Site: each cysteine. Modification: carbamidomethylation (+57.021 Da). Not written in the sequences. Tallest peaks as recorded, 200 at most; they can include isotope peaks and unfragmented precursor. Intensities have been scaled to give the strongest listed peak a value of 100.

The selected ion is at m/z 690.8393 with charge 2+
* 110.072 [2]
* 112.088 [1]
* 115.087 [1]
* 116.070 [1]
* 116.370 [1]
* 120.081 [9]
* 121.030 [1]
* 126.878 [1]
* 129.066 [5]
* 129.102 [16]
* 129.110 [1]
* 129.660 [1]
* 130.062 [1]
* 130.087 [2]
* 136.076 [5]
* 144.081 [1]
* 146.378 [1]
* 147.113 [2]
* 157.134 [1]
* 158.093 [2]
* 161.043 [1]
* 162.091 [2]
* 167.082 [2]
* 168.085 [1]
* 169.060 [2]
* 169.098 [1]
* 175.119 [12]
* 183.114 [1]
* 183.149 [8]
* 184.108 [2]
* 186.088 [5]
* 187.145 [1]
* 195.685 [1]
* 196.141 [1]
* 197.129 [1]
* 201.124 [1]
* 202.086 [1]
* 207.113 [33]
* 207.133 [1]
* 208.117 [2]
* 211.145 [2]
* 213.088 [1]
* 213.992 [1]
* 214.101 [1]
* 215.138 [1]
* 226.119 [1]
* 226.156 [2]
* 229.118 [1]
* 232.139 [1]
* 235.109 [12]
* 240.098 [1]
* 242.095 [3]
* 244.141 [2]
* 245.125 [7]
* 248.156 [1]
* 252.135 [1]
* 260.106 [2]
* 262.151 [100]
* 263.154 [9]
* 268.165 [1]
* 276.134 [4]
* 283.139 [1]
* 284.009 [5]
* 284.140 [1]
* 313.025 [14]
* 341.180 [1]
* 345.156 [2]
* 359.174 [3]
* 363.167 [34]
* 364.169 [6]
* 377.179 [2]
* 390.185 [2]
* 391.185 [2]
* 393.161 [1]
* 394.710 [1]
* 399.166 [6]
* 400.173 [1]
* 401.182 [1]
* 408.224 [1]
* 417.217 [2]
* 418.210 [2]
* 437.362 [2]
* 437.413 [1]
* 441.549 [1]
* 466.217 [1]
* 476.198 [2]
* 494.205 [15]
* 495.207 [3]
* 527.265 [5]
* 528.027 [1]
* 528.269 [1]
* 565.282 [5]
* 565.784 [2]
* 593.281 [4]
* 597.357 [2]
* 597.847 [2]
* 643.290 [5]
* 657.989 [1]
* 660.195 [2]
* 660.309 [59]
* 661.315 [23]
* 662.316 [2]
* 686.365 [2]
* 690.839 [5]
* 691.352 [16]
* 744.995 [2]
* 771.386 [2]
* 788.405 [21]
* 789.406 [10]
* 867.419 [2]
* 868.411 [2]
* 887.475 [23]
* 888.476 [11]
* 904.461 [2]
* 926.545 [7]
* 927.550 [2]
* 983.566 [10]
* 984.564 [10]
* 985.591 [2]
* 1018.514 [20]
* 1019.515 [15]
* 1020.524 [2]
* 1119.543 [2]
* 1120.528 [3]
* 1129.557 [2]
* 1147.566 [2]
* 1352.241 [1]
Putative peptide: SFQMVKPWDSR
Chance of being right: 99%
Modified residues: none | Mass error: -1.1 ppm | Intensity explained: 71% | Protein: Sialic acid-binding Ig-like lectin 9 (SIGLEC9, Q9Y336) | Residues: 437-447
Peaks accounted for: 175.12 = y1 | 262.15 = y2 | 377.18 = y3 | 660.31 = y5 | 788.41 = y6 | 394.71 = y6 2+ | 887.48 = y7 | 1018.51 = y8 | 235.11 = b2 | 363.17 = b3 | 494.21 = b4 | 593.28 = b5 | 1119.54 = b9 | 158.09 = y1-NH3 | 244.14 = y2-H2O | 245.13 = y2-NH3 | 643.29 = y5-NH3 | 771.39 = y6-NH3 | 1129.56 = y9-NH3 | 565.28 = y9-NH3 2+ | 345.16 = b3-H2O | 476.20 = b4-H2O | 207.11 = a2 | 690.84 = p 2+ | 226.16 = int(KP) | 260.11 = int(QM) | 276.13 = int(FQ) | 284.14 = int(PW) | 359.17 = int(QMV) | 399.17 = int(PWD) | 527.27 = int(KPWD) | 112.09 = immonium R-NH3 | 120.08 = immonium F | 208.12 = a2 isotope | 263.15 = y2 isotope | 364.17 = b3 isotope | 400.17 = int(PWD) isotope | 495.21 = b4 isotope | 528.27 = int(KPWD) isotope | 565.78 = y9-NH3 2+ isotope | 661.32 = y5 isotope | 662.32 = y5 2nd isotope | 789.41 = y6 isotope | 888.48 = y7 isotope | 1019.52 = y8 isotope | 1020.52 = y8 2nd isotope

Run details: Organism: Homo sapiens. Ion dissociation was performed by HCD.